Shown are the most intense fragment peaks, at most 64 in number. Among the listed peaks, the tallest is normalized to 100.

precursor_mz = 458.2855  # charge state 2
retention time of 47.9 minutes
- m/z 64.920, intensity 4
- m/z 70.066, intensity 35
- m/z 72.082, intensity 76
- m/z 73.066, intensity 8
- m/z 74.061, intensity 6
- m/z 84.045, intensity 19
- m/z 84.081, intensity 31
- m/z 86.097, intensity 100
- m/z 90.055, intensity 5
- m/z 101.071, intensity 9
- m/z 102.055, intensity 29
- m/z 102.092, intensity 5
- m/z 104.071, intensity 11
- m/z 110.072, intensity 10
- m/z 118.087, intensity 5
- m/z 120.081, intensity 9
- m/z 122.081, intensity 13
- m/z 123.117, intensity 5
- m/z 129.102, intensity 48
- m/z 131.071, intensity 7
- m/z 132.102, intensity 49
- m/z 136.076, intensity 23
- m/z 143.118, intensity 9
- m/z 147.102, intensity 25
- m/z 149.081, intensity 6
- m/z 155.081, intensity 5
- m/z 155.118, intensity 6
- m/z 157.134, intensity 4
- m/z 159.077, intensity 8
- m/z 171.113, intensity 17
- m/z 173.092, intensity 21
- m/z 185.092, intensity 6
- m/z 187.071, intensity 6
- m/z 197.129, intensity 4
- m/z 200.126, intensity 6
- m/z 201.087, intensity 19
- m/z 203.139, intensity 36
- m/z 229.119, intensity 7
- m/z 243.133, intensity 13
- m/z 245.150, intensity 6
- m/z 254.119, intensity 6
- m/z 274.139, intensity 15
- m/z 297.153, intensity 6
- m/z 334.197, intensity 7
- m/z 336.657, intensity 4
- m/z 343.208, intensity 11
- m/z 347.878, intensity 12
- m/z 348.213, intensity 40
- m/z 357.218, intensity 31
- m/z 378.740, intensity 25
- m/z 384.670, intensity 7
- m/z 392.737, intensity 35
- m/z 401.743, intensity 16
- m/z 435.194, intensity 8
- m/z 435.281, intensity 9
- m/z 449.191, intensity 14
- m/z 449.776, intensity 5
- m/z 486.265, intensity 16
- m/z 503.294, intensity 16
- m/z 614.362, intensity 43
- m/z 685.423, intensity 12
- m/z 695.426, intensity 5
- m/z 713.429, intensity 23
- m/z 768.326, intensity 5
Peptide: RESLKVAL (prob. 70%) or ITDRKVAL (prob. 10%) or LDRKTVAL (prob. 5%)
Different peptides fit this precursor.
Neutral mass: 914.556 Da
Peak assignments, taking the likeliest candidate: 72.082 imm V | 84.045 imm E-H2O | 84.081 imm K-NH3 | 86.097 imm L/I | 102.055 imm E | 132.102 y1 | 143.118 int. VA-CO | 171.113 int. VA | 203.139 y2 | 348.213 b6-H2O(2+) | 357.218 b6(2+) | 392.737 b7(2+) | 449.776 precursor-NH3(2+) | 486.265 b4 | 614.362 b5 | 695.426 b6-H2O | 713.429 b6

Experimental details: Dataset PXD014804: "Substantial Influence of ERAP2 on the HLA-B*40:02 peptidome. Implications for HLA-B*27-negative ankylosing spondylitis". Sample species: Homo sapiens. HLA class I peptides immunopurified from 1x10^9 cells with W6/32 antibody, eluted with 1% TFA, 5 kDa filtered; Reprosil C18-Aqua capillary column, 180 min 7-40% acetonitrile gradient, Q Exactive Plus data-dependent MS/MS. Sample details: strain: HMy2.C1R transfected with HLA-B*40:02; material: B lymphoblastoid cells; extract: HLA class I-bound peptides (W6/32 immunoaffinity, acid elution). Digestion enzyme: none used. Peptide fragmentation: HCD.